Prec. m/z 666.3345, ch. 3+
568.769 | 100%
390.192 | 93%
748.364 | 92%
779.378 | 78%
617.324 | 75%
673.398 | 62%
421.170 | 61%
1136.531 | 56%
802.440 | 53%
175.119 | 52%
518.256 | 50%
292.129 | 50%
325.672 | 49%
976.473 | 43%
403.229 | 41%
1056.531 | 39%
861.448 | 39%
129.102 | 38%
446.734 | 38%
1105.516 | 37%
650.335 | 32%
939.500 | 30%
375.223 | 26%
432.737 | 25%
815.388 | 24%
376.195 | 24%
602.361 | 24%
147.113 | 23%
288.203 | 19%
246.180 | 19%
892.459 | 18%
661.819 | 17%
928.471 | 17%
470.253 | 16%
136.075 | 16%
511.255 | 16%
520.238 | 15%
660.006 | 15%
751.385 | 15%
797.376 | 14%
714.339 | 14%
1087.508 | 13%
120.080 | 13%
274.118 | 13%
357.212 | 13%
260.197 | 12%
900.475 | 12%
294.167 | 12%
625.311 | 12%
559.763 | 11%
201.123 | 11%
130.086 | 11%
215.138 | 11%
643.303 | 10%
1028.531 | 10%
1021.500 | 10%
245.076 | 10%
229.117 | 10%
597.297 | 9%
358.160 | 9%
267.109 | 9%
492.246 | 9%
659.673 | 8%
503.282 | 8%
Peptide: HRLQN[Deamidated]EIEDLMVDVER, probability 70%; alternatively HRLQ[Deamidated]NEIEDLMVDVER, probability 30%
The fragments leave the site open.
Interpreted peaks (first sequence): 175.12 y1 +R, 403.23 y3 +VE, 518.26 y4 +D, 617.32 y5 +V, 748.36 y6 +M, 861.45 y7 +L, 976.47 y8 +D, 1105.52 y9 +E, 294.17 b2 +HR, 650.34 b5 +LQN[Deamidated], 325.67 b5(2+), 779.38 b6 +E, 390.19 b6(2+), 892.46 b7 +I, 446.73 b7(2+), 1021.50 b8 +E, 511.26 b8(2+), 1136.53 b9 +D, 568.77 b9(2+), 625.31 b10(2+) +L, 1087.51 y9-H2O, 559.76 b9-H2O(2+), 751.39 a6, 201.12 int DL-CO, 229.12 int DL, 245.08 int N[Deamidated]E, 358.16 int N[Deamidated]EI

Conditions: Derived from Homo sapiens. Experimental condition: clinical group: histologically normal; time: fetal; material: heart; extract: basic reversed-phase peptide fractionation; method: basic reversed-phase fractionation, LTQ Orbitrap Elite; fraction: 14. The peptides come from proteins digested with trypsin. Peptides were fragmented with HCD.